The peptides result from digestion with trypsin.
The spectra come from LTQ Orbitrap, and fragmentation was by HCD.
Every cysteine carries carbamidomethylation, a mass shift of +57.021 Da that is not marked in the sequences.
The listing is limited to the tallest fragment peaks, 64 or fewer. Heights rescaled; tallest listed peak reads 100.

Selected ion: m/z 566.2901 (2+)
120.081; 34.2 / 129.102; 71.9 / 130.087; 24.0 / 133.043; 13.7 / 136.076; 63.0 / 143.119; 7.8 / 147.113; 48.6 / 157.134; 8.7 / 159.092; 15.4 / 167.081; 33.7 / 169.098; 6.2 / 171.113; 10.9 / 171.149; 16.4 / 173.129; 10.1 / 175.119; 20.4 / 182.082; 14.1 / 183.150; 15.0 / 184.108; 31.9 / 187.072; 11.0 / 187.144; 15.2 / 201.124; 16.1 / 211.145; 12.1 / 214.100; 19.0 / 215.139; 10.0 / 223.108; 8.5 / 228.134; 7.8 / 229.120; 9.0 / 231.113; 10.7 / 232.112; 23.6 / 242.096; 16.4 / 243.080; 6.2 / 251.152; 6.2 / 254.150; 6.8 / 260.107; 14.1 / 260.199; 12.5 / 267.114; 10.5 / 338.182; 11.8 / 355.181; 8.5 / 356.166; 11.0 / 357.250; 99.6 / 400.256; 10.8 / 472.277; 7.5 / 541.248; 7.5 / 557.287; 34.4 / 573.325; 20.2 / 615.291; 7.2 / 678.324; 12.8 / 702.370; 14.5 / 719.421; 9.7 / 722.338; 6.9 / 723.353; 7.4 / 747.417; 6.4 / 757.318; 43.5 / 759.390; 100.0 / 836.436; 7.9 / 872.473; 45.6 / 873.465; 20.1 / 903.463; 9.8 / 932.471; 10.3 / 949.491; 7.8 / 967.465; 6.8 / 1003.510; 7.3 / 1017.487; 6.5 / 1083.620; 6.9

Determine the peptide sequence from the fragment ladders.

Precursor m/z 566.2901 at 2+ works out to 1130.566 Da neutral mass.

The y series is read from the C-terminus and starts from water plus a proton (19.018):
y1 147.113: +128.095 = K
y2 260.199: +113.086 = L/I
y3 357.250: +97.051 = P
y4 472.277: +115.027 = D
y5 573.325: +101.048 = T
y6 702.370: +129.045 = E
y7 759.390: +57.020 = G
y8 872.473: +113.083 = L/I
y9 1003.510: +131.037 = M
Final y -> MH+: 128.06 = Q

The matching sequence is QMLGETDPLK, which has a calculated mass of 1130.564 Da. The ladders do not distinguish L from I.

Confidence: confident
Peaks accounted for:
y1 147.113
y2 260.199
y3 357.250
y4 472.277
y5 573.325
y6 702.370
y7 759.390
y8 872.473
y9 1003.510
b2 260.107
y1-H2O 129.102
y1-NH3 130.087
b2-H2O 242.096
b2-NH3 243.080
b3-H2O 355.181
b3-NH3 356.166
b5-H2O 541.248
b7-H2O 757.318
b9-H2O 967.465
a2 232.112
parent-H2O++ 557.287
int LG-CO 143.119
int LG 171.113
int PL-CO 183.150
int GE 187.072
int PL 211.145